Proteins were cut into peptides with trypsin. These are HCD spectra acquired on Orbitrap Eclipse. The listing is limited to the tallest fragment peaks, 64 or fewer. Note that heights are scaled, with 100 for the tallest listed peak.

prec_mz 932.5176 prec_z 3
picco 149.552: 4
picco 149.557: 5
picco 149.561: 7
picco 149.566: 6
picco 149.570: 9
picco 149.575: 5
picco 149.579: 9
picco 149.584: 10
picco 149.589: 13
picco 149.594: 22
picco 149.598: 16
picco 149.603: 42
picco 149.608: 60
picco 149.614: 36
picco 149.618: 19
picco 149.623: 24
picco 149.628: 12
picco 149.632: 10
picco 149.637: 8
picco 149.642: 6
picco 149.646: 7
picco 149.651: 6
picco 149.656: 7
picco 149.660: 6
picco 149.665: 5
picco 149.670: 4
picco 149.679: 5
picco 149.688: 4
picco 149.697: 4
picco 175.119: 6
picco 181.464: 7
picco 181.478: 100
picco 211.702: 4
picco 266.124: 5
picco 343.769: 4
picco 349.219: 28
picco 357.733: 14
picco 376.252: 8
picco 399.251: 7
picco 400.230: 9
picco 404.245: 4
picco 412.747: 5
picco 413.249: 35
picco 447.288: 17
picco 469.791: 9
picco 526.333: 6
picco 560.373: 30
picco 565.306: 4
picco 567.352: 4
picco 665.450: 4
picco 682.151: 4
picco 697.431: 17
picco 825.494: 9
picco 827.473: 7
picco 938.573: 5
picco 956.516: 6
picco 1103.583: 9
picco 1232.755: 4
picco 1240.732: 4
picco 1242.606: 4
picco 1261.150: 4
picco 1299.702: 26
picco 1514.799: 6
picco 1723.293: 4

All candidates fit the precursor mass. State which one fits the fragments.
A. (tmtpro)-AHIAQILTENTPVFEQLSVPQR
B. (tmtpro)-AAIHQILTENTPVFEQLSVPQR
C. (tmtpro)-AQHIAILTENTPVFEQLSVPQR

(tmtpro)-AAIHQILTENTPVFEQLSVPQR, labeled B.

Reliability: 99%
Identified fragments:
175.119 y1+
400.230 y3+
827.473 y7+
956.516 y8+
1103.583 y9+
1299.702 y11+
1514.799 y13+
376.252 b1+
447.288 b2+
560.373 b3+
697.431 b4+
349.219 b4++
825.494 b5+
413.249 b5++
938.573 b6+
469.791 b6++
526.333 b7++
404.245 b5-H2O++